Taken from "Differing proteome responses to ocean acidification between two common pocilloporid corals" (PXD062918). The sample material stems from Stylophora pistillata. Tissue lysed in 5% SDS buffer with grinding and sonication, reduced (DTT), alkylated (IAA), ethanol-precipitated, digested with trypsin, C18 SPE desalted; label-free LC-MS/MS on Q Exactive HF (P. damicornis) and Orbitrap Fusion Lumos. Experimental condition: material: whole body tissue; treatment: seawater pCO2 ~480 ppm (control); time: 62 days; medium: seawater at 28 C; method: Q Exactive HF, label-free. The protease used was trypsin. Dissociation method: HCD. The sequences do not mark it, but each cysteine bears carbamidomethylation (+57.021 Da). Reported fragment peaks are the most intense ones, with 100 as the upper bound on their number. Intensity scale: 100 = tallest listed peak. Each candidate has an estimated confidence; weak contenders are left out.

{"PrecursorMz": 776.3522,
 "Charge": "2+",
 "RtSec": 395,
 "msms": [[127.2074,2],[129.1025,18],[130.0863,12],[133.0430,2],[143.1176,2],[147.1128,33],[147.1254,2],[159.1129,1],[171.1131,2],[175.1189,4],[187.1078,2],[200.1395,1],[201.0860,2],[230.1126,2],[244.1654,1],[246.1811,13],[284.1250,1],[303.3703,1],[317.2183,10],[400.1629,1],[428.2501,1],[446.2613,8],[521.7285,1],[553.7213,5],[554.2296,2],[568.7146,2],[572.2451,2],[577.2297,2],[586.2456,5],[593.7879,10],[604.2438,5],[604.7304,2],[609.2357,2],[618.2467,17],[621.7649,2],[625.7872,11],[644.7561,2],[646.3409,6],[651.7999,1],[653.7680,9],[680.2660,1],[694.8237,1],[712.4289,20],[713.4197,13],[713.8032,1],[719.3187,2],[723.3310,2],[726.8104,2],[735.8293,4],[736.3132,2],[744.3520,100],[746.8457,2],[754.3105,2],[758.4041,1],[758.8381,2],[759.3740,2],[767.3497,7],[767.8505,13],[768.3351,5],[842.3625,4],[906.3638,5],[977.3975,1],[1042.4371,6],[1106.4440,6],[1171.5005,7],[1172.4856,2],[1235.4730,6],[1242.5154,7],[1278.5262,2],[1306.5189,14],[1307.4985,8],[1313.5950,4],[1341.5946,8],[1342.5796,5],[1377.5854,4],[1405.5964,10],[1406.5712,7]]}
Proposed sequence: VSDM(ox)GREDAEEAVK [near certain]
Precursor mass error: +1.0 ppm | Matched intensity: 72% | Protein match: Succinate-semialdehyde dehydrogenase, mitochondrial (Aldh5a1, A0A2B4RKS5) | Position in protein: 50-63 | Protein's organism: Stylophora pistillata
Peaks accounted for: 744.3520 -> precursor-CH4SO++ | 147.1128 -> y1 | 129.1025 -> y1-H2O | 618.2467 -> b11++ | 1306.5189 -> b12 | 246.1811 -> y2 | 767.8505 -> precursor-H2O++ isotope | 130.0863 -> y1-NH3 | 625.7872 -> y11++ | 593.7879 -> y11-CH4SO++ | 317.2183 -> y3 | 1405.5964 -> b13 | 653.7680 -> b12++ | 446.2613 -> y4 | 1341.5946 -> b13-CH4SO | 767.3497 -> precursor-H2O++ | 1242.5154 -> b12-CH4SO | 646.3409 -> y6 | 1235.4730 -> b11 | 1106.4440 -> b10 | 1042.4371 -> b10-CH4SO | 906.3638 -> b8 | 553.7213 -> b10++ | 842.3625 -> b8-CH4SO | 143.1176 -> internal AV-CO | 201.0860 -> internal AE | 171.1131 -> internal AV | 609.2357 -> b11-H2O++ | 1278.5262 -> a12 | 644.7561 -> b12-H2O++ | 726.8104 -> y13++ | 187.1078 -> b2 | 977.3975 -> b9 | 428.2501 -> y4-H2O | 159.1129 -> a2 | 284.1250 -> b3-H2O